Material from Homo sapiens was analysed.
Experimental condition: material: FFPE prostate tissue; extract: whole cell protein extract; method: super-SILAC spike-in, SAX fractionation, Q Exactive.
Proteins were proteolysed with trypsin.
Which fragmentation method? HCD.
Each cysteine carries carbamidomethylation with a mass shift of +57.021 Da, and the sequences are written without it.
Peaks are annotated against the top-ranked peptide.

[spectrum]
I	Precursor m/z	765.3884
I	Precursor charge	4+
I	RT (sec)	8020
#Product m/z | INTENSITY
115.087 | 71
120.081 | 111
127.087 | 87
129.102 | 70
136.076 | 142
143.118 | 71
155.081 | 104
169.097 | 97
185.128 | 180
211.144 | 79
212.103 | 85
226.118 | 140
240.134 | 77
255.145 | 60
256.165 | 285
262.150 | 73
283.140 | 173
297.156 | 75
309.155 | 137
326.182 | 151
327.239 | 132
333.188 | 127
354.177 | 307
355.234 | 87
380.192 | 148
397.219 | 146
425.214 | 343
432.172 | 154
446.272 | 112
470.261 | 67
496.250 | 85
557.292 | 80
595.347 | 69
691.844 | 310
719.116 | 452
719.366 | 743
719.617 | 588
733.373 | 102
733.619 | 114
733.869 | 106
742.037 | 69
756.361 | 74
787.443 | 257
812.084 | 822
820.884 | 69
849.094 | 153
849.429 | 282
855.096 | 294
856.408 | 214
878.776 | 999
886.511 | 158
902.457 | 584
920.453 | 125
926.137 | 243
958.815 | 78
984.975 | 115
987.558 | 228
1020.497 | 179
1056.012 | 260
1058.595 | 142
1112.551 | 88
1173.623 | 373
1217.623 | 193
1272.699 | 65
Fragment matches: 557.292 [y9++], 691.844 [y12++], 756.361 [y13++], 820.884 [y14++], 856.408 [y15++], 920.453 [y16++], 984.975 [y17++], 1020.497 [y18++], 1056.012 [y19++], 1112.551 [y20++], 742.037 [y20+++], 1217.623 [y22++], 812.084 [y22+++], 855.096 [y23+++], 878.776 [y24+++], 902.457 [y25+++], 926.137 [y26+++], 719.116 [y27++++], 733.373 [y28++++], 283.140 [b4], 354.177 [b5], 425.214 [b6], 496.250 [b7], 255.145 [a4], 326.182 [a5], 397.219 [a6], 127.087 [int. GP-CO], 155.081 [int. GP], 169.097 [int. PA], 185.128 [int. LA], 211.144 [int. PL], 212.103 [int. GGP], 226.118 [int. GPA], 240.134 [int. PAA], 256.165 [int. LAA], 297.156 [int. GPAA], 595.347 [int. PLLAAE], 719.366 [y27++++ isotope], 719.617 [y27++++ 2nd isotope], 733.619 [y28++++ isotope], 733.869 [y28++++ 2nd isotope]
Hits:
1. AGGPAAAEPLLAAEKAEEPGDRPAEEWLGR (prob. 99%)
Error: +2.9 ppm | Intensity explained: 74% | From protein: Vesicle transport protein SFT2C (SFT2D3, Q587I9) | Location: 17-46 | Organism: Homo sapiens